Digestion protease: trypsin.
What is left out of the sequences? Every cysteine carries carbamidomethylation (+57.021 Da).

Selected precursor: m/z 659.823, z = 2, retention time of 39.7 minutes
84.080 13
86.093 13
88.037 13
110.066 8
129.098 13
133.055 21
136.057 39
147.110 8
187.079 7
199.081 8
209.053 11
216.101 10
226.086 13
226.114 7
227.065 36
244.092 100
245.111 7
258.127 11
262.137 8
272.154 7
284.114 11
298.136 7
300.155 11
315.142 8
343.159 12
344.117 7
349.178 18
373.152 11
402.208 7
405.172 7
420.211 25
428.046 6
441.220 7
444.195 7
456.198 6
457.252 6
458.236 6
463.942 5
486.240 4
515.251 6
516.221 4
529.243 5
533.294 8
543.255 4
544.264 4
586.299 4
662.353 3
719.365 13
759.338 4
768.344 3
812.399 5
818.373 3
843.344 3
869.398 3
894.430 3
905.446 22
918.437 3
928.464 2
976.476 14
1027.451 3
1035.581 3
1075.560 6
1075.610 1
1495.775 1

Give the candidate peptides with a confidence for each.
DQVAWGEIASDK
Est. probability: 99%
Lower-ranked matches: -

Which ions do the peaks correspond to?
mz,ion
84.080,imm(K-NH3)
86.093,imm(L/I)
88.037,a1
147.110,y1
216.101,a2
226.086,b2-H2O
227.065,b2-NH3
244.092,b2
245.111,y2-NH3
258.127,internal AW
262.137,y2
300.155,internal GEI
315.142,internal AWG
343.159,b3
349.178,y3
373.152,internal WGE
402.208,y4-H2O
420.211,y4
444.195,internal AWGE
486.240,internal WGEI
533.294,y5
662.353,y6
719.365,y7
768.344,b7-H2O
905.446,y8
976.476,y9
1075.560,y10

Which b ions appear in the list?
b2 and b3.

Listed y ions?
y1, y2, y3, y4, y5, y6, y7, y8, y9 and y10.

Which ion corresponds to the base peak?
For m/z 244.092, the assignment is b2: the first 2 residues (DQ), charge 1+.

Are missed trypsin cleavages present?
Count: 0.